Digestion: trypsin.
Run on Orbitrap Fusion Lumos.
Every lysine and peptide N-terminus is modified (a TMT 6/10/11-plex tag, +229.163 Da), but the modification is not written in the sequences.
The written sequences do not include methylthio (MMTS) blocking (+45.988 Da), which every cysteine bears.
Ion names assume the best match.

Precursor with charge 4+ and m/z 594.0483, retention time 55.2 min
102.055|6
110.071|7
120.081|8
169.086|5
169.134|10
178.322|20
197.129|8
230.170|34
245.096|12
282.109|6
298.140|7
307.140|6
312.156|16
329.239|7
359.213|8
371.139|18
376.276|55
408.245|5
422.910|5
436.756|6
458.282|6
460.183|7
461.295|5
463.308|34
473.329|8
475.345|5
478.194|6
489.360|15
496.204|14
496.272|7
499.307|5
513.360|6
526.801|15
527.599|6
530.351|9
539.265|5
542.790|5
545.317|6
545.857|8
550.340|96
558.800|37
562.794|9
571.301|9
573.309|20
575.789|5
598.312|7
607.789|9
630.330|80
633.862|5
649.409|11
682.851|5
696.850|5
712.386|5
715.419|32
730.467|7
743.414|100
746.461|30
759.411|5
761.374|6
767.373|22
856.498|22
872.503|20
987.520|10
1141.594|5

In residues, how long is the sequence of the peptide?
It has 18 residues.

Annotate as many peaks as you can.
376.276	y(1)
463.308	y(2)
550.340	y(3)
649.409	y(4)
746.461	y(5)
607.789	y(9)++
359.213	b(1)
458.282	b(2)
573.309	b(3)
630.330	b(4)
743.414	b(5)
856.498	b(6)
408.245	y(6)-H3PO4++
872.503	y(7)-H3PO4
436.756	y(7)-H3PO4++
558.800	y(9)-H3PO4++
575.789	y(9)-CH4SO++
1141.594	b(9)-H2O
545.317	a(3)
715.419	a(5)
169.134	int(PV-CO)
197.129	int(PV)
245.096	int(PM[Oxidation])
102.055	immonium E
230.170	cleaved tag

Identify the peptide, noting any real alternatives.
EVDGLLTSDPM[Oxidation]GS[Phospho]PVSSK
Posterior probability: 0.99

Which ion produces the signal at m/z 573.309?
m/z 573.309, ion b(3), the first 3 residues (EVD), charge 1+.

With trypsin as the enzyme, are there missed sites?
No site was missed.